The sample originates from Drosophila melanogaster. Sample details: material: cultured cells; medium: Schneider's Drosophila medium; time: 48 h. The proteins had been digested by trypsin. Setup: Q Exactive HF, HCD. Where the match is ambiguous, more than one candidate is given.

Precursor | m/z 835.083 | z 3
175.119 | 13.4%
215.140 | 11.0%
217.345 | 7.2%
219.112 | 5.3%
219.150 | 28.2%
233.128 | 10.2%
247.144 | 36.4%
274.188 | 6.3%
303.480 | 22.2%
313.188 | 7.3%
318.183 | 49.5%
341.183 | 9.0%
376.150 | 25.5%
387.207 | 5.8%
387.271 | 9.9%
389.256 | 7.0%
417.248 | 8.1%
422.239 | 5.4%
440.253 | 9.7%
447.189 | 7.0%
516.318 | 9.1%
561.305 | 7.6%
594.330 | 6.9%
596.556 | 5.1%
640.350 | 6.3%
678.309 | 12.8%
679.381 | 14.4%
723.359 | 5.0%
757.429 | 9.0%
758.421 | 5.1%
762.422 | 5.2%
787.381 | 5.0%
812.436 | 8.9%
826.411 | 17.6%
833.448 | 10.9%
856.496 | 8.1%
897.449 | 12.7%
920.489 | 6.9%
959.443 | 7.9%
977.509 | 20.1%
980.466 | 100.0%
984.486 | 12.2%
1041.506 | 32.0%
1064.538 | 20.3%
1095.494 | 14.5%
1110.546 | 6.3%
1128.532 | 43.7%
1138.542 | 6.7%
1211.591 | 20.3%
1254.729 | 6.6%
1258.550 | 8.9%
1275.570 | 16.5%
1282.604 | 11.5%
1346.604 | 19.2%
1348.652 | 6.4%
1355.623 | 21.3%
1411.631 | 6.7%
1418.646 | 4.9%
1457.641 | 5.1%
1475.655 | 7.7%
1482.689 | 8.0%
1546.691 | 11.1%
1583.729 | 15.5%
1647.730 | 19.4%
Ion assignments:
  175.119 y1
  219.112 FA internal
  219.150 a2
  247.144 b2
  274.188 y2
  318.183 b3
  341.183 VSGP internal
  387.271 y3
  389.256 a4
  417.248 b4
  516.318 y4
  561.305 b6
  640.350 b7-H2O
  679.381 y5
  757.429 b8
  826.411 y6
  833.448 y7-CH4SO
  856.496 b9
  897.449 y7
  920.489 y8-CH4SO
  977.509 y9-CH4SO
  984.486 y8
  1041.506 y9
  1064.538 y10-CH4SO
  1110.546 y10-H2O
  1128.532 y10
  1258.550 y11-NH3
  1275.570 y11
  1282.604 y12-CH4SO
  1346.604 y12
  1457.641 y13-H2O
  1475.655 y13
  1482.689 y14-CH4SO
  1546.691 y14
  1583.729 y15-CH4SO
  1647.730 y15
Suggested sequence: VFAVSGPVVTAEAM[Oxidation]SGSAM[Oxidation]YELVR (0.99)
Mods: oxidation on M14 and oxidation on M19; Formula: C109H175N27O36S2; Theoretical neutral mass: 2502.2134 Da; Explained intensity: 60%; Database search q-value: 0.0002; Protein's organism: Drosophila melanogaster